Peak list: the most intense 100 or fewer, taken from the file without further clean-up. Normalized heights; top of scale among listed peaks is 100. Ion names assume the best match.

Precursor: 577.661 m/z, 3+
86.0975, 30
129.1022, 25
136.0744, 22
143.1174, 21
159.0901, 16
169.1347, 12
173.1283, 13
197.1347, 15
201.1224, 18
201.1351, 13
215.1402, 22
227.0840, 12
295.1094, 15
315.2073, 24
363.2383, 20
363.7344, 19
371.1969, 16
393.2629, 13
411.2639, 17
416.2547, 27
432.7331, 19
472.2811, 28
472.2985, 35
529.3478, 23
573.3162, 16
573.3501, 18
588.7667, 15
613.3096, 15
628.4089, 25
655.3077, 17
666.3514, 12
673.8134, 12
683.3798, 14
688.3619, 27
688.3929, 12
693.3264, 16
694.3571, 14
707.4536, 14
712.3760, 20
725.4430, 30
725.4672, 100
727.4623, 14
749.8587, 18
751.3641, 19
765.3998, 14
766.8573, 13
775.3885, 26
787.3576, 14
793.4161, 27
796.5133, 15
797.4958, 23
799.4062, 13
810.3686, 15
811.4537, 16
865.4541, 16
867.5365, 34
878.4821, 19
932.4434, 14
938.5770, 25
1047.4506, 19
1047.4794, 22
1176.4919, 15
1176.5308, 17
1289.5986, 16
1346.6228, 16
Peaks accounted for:
y3 +PAK: 315.21
y4 +T: 416.25
y5 +L: 529.35
y6 +V: 628.41
y7 +P: 725.47
y7^2: 363.24
y8 +A: 796.51
y9 +A: 867.54
y10 +A: 938.58
b2 +IS: 201.12
b7: 793.42
y1-H2O: 129.10
y7-H2O: 707.45
b4-H2O: 371.20
a2: 173.13
internal-PVLT: 411.26
immonium L/I: 86.10
immonium Y: 136.07
Suggested sequence: ISSTLYQAAAPVLTPAK
Match confidence: good
Other contenders: -
Mods: none
Chemical formula: C79H131N19O24
Matched intensity: 37%
Bond coverage: 9 of 16
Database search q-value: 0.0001
Protein: Dolichyl-diphosphooligosaccharide--protein glycosyltransferase subunit KCP2 (KRTCAP2, Q8N6L1)
Organism: Homo sapiens
Neutral mass: 1729.961 Da
Residues the ladder does not order: I1-S2, S3-Q7, P15-K17

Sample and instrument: Sample origin: Homo sapiens. Protease for the digest: trypsin. Spectra were acquired on TripleTOF 5600.